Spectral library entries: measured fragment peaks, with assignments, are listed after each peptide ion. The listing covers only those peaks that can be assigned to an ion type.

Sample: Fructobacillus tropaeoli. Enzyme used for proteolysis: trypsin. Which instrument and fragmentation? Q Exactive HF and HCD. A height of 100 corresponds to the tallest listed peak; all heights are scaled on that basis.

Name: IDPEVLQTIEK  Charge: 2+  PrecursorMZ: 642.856
```text
{70.066, 100} = imm P
{72.081, 16} = imm V
{74.061, 3} = imm T
{84.045, 3} = imm E-H2O
{84.081, 13} = imm K-NH3
{86.097, 92} = imm L/I
{88.040, 2} = imm D
{101.071, 4} = imm Q
{102.055, 5} = imm E
{129.102, 18} = y1-H2O
{130.086, 8} = y1-NH3
{147.113, 18} = y1
{185.092, 4} = DP-CO internal
{199.108, 31} = PE-CO internal
{201.124, 23} = a2
{213.087, 3} = DP internal
{215.139, 2} = TI internal
{227.103, 60} = PE internal
{229.118, 20} = b2
{230.115, 2} = QT internal
{242.150, 5} = LQ internal
{258.145, 9} = y2-H2O
{276.156, 10} = y2
{298.176, 3} = a3
{325.186, 3} = LQT-H2O internal
{326.170, 26} = b3
{341.217, 2} = VLQ internal
{342.128, 10} = DPE internal
{343.197, 3} = LQT internal
{344.181, 2} = TIE internal
{389.237, 5} = y3
{437.202, 2} = b4-H2O
{439.255, 4} = PEVL internal
{441.198, 4} = DPEV internal
{442.263, 2} = VLQT internal
{455.212, 2} = b4
{456.281, 2} = LQTI internal
{490.287, 12} = y4
{528.800, 9} = y9²⁺
{567.312, 3} = PEVLQ internal
{600.332, 1} = y5-H2O
{601.316, 4} = y5-NH3
{618.342, 10} = y5
{668.357, 2} = PEVLQT internal
{731.428, 13} = y6
{830.497, 9} = y7
```
Chance of being right: 99%